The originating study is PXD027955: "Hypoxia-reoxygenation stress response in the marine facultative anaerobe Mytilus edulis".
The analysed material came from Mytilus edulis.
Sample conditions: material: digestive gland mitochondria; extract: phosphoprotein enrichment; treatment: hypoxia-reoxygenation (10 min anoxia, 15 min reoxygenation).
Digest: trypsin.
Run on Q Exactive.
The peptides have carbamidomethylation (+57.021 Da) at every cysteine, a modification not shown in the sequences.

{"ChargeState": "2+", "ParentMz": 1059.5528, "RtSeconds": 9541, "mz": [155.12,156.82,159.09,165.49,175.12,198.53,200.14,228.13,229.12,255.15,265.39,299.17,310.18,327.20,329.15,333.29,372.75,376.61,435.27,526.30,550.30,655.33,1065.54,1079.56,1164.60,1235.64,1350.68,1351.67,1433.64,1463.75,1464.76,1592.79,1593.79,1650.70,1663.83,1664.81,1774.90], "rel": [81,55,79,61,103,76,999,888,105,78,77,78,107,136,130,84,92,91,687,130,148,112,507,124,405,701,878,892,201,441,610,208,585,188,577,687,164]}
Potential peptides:
1) NIVQAEIDAVCELIDFLR - very high, 99%
Theoretical neutral mass: 2117.0827 Da
Mass error: +3.9 ppm
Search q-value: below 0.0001
Protein: Multifunctional fusion protein (MEDL_18359, A0A8S3R7Q7)
Observed mass: 2117.091 Da
Peak assignments:
- 175.12: y1
- 200.14: a2
- 228.13: b2
- 229.12: int ID
- 299.17: int VQA
- 310.18: b3-NH3
- 327.20: b3
- 329.15: int QAE
- 435.27: y3
- 526.30: b5
- 550.30: y4
- 655.33: b6
- 1065.54: y8
- 1164.60: y9
- 1235.64: y10
- 1350.68: y11
- 1463.75: y12
- 1464.76: y12 isotope
- 1592.79: y13
- 1663.83: y14